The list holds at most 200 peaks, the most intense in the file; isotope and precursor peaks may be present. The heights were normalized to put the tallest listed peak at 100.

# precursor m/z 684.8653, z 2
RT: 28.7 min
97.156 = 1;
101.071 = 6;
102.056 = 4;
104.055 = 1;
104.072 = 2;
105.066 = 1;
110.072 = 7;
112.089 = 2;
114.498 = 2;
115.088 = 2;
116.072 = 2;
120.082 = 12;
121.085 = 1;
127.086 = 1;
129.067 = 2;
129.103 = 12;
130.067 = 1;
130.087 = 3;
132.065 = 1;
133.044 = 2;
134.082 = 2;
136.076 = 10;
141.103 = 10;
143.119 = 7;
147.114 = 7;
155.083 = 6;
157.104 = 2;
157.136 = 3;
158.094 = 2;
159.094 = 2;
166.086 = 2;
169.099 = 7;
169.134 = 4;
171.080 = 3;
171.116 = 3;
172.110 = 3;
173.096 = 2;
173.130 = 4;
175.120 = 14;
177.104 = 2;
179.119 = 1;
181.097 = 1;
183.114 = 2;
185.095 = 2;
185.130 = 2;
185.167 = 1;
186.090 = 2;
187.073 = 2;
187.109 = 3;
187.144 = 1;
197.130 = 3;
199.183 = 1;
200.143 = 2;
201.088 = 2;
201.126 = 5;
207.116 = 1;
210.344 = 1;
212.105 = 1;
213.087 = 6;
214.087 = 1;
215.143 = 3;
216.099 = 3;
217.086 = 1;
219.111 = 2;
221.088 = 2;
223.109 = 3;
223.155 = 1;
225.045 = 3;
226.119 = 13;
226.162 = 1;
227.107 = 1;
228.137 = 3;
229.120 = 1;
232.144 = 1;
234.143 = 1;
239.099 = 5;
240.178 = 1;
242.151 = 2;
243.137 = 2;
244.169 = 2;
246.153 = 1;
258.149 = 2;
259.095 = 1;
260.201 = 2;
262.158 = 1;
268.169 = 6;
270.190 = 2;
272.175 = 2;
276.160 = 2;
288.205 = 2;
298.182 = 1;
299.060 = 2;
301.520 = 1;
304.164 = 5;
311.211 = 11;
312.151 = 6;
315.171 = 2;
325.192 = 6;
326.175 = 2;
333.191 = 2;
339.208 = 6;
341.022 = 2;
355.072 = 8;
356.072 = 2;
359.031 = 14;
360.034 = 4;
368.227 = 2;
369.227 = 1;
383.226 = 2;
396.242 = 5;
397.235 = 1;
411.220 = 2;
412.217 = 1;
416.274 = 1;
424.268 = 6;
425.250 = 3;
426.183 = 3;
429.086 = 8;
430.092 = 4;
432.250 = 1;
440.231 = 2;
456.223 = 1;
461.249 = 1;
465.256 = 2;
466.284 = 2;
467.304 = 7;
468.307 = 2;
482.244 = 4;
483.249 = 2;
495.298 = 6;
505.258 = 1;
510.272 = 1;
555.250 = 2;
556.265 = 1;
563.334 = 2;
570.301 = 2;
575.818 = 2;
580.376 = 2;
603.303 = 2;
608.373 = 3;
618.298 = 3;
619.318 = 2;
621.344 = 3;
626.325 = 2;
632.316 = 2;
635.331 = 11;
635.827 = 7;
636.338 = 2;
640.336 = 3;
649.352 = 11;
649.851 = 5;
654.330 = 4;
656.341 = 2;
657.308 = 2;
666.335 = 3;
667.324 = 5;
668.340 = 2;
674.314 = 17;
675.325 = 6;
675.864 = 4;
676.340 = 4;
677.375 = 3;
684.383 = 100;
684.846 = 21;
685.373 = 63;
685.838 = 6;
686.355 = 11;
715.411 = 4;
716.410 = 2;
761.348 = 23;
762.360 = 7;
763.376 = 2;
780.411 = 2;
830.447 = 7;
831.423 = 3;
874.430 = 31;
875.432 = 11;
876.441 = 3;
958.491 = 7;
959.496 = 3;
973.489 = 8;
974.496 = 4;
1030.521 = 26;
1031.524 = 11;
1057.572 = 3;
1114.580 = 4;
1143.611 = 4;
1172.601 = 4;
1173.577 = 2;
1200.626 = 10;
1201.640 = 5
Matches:
#1 APGLGVLSPSGEER [almost certain]
Monoisotopic mass: 1367.7045 Da | Intensity explained: 31% | Backbone bonds with an ion: 10 of 13 | Residues the ladder does not order: P9-E12
Identified fragments: 175.120 -> y1, 304.164 -> y2, 674.314 -> y6, 761.348 -> y7, 874.430 -> y8, 973.489 -> y9, 1030.521 -> y10, 1143.611 -> y11, 1200.626 -> y12, 649.352 -> y13 2+, 169.099 -> b2, 226.119 -> b3, 339.208 -> b4, 495.298 -> b6, 608.373 -> b7, 158.094 -> y1-NH3, 640.336 -> y13-H2O 2+, 141.103 -> a2, 311.211 -> a4, 467.304 -> a6, 675.864 -> precursor-H2O 2+, 676.340 -> precursor-NH3 2+, 228.137 -> int GLG, 268.169 -> int PGL, 325.192 -> int PGLG, 102.056 -> immonium E, 112.089 -> immonium R-NH3, 468.307 -> a6 isotope, 649.851 -> y13 2+ isotope, 875.432 -> y8 isotope, 876.441 -> y8 2nd isotope, 974.496 -> y9 isotope, 1031.524 -> y10 isotope, 1201.640 -> y12 isotope

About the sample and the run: Sample from Homo sapiens. Pediatric focal segmental glomerulosclerosis patients were compared by steroid response to find proteins and pathways linked to steroid resistance. Formalin-fixed paraffin-embedded renal biopsies from steroid-sensitive and steroid-resistant patients were profiled by label-free LC-MS/MS proteomics. Experimental condition: material: kidney biopsy, formalin-fixed paraffin-embedded; clinical group: focal segmental glomerulosclerosis (children). Digestion of the proteins employed trypsin. The spectra come from Q Exactive HF, and fragmentation was by HCD.